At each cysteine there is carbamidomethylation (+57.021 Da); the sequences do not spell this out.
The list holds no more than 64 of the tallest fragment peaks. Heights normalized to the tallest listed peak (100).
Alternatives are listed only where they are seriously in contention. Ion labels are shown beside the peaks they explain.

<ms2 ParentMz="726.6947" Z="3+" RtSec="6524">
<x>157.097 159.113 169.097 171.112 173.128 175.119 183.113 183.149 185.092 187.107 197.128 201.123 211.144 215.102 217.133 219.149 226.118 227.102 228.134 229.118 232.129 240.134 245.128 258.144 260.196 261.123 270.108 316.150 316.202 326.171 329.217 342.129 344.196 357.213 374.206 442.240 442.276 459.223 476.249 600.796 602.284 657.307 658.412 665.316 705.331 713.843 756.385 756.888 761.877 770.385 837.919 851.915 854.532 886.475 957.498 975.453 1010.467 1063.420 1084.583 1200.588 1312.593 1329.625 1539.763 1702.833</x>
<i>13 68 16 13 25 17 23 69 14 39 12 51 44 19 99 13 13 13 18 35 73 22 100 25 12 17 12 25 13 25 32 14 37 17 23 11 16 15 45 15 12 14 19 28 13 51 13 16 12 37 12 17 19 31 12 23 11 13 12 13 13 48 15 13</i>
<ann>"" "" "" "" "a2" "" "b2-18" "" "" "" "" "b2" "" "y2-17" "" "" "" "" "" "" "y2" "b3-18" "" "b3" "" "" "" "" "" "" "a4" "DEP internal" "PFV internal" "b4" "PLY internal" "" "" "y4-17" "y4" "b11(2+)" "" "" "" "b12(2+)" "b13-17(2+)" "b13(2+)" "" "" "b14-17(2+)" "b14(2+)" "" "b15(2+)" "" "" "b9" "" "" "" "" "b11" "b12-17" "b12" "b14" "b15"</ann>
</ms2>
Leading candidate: LSGVQENKTQDEPLYPFVN (0.99)
Mods: none
Chemical formula: C97H148N24O33
Theoretical neutral mass: 2177.0641 Da
Error: -0.8 ppm
Share of listed intensity explained: 43%
Backbone bonds with an ion: 10 of 18
Protein match: Cystatin-B (LOC115570103, A0A671W695)
Taxon: Sparus aurata
Precursor neutral mass: 2177.062 Da

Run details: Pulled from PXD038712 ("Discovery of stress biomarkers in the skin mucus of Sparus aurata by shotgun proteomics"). Sample source (organism): Sparus aurata. Sample conditions: material: skin mucus; treatment: hypoxia. Enzymatic digestion was performed using trypsin. Acquisition instrument: Q Exactive.